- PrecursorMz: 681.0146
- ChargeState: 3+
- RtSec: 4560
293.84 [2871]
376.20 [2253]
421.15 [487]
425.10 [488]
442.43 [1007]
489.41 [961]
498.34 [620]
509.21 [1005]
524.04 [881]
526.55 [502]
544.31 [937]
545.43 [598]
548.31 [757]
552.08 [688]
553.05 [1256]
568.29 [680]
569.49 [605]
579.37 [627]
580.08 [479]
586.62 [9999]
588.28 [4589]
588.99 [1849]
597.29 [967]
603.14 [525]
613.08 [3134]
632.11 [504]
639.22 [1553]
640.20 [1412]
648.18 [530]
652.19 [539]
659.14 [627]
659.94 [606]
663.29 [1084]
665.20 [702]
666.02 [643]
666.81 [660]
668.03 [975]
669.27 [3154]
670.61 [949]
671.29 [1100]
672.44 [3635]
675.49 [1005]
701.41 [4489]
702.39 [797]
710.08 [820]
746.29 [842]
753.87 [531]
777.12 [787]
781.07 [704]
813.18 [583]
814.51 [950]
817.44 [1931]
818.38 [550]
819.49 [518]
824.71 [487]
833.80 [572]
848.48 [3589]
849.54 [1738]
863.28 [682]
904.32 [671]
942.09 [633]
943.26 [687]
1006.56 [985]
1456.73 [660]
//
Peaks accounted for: 376.20 y(1), 489.41 y(2), 586.62 y(3), 293.84 y(3)(2+), 701.41 y(4), 848.48 y(5), 1006.56 y(7), 613.08 y(9)(2+), 544.31 b(5), 746.29 b(7), 817.44 b(8), 597.29 b(12)(2+), 671.29 b(13)(2+), 509.21 b(10)-18(2+), 553.05 b(11)-18(2+), 588.28 b(12)-18(2+), 702.39 y(4)+i, 818.38 b(8)+i, 849.54 y(5)+i
Interpretation: QSTQVMAASMSAFDPLK[TMT6plex]
How sure: 99%
Chemical formula: C85[13C]4H146N21[15N]O28S2
Monoisotopic mass: 2040.0223 Da
Precursor mass error: -0.2 ppm
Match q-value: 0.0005
Neutral mass: 2040.022 Da
Residues the ladder does not order: Q1-V5, M6-A7, S9-M10, S11-A12

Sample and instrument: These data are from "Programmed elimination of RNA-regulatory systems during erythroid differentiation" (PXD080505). Species in the dataset: Homo sapiens and Mus musculus. Conditions of this sample: material: sorted blood reticulocytes; method: TMT multiplexed, SPS-MS3 with FAIMS; fraction: BPRP fraction 04. The digestion used trypsin. Ions fragmented via CID. Low-resolution MS/MS; allow 0.5 m/z on fragment masses.